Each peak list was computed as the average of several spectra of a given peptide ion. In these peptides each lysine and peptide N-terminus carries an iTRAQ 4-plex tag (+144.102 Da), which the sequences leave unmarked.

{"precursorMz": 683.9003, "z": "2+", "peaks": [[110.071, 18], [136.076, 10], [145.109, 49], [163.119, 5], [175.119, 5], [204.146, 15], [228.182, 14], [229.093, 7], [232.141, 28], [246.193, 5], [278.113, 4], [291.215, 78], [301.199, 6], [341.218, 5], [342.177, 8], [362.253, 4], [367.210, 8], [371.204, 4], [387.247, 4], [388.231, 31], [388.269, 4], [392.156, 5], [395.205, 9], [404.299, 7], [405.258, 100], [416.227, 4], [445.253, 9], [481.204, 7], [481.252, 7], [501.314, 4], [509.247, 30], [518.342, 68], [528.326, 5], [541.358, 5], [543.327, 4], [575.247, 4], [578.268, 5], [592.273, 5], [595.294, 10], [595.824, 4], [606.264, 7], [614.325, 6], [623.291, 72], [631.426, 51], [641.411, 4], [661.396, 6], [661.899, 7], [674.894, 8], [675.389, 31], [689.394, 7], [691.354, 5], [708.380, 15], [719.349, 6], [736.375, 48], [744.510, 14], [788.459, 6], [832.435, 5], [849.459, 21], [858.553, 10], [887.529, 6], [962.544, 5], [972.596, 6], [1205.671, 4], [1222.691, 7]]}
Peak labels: y1 = 291.215 | y2 = 405.258 | y3 = 518.342 | y4 = 631.426 | y5 = 744.510 | y6 = 858.553 | y7 = 972.596 | b1 = 232.141 | b2 = 395.205 | b3 = 509.247 | b4 = 623.291 | b5 = 736.375 | b6 = 849.459 | b7 = 962.544 | y2-H2O = 387.247 | y2-NH3 = 388.231 | y3-NH3 = 501.314 | b4-NH3 = 606.264 | b5-NH3 = 719.349 | b6-NH3 = 832.435 | a1 = 204.146 | a2 = 367.210 | a3 = 481.252 | a4 = 595.294 | a5 = 708.380 | precursor-H2O^2 = 674.894 | precursor-NH3^2 = 675.389 | int. NN = 229.093 | int. YN = 278.113 | int. NLL = 341.218 | int. NNL = 342.177 | int. YNN = 392.156 | imm. Y = 136.076 | cleaved tag = 145.109
Best match: SYNNLLINK
Confidence in the match: 0.99
Mods: only the fixed ones | Formula: C56[13C]6H103N15[15N]2O17

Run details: The sample was taken from Plasmodium falciparum. Fragmentation type: HCD.